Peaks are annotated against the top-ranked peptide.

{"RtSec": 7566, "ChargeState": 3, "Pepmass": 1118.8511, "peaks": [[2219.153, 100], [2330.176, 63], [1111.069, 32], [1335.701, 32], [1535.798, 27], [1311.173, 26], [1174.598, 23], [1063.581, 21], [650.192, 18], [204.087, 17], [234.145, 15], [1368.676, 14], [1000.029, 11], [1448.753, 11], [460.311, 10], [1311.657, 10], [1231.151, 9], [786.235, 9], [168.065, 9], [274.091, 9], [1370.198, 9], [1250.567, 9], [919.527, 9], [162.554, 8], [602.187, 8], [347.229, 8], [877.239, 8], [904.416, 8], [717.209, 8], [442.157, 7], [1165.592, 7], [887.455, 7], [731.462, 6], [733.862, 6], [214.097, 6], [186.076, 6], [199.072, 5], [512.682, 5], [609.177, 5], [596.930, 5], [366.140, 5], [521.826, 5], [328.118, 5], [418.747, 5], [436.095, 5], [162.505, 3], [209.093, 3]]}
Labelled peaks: 234.145 y2 +SK, 347.229 y3 +I, 460.311 y4 +L, 731.462 y7 +GTL, 919.527 y9 +GM, 1063.581 y11 +GS, 1335.701 y15, 1448.753 y16 +L, 1535.798 y17 +S, 887.455 y19^2 +TH, 2219.153 y23, 2330.176 y24-NH3, 1165.592 y24-NH3^2, 199.072 b2-H2O, 328.118 b3-H2O, 442.157 b4-H2O, 602.187 b5-H2O, 717.209 b6-H2O, 877.239 b7-H2O, 436.095 internal C[Carbamidomethyl]DC[Carbamidomethyl]
Potential peptides:
1. ESENC[Carbamidomethyl]DC[Carbamidomethyl]LQGFQLTHSLGGGTGSGMGTLLISK (0.90)
PTMs: carbamidomethylation on C5 and carbamidomethylation on C7 | Molecular formula: C138H224N40O51S3 | Calculated mass: 3353.5326 Da | Cleavages seen: 11 of 31 | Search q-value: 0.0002 | Observed mass: 3353.531 Da

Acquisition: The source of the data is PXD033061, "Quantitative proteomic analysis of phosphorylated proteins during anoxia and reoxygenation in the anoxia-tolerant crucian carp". The sample is from Carassius carassius. Conditions of this sample: material: brain; extract: phosphopeptides (TiO2 enrichment). The peptides come from proteins digested with trypsin. Data acquired on Q Exactive.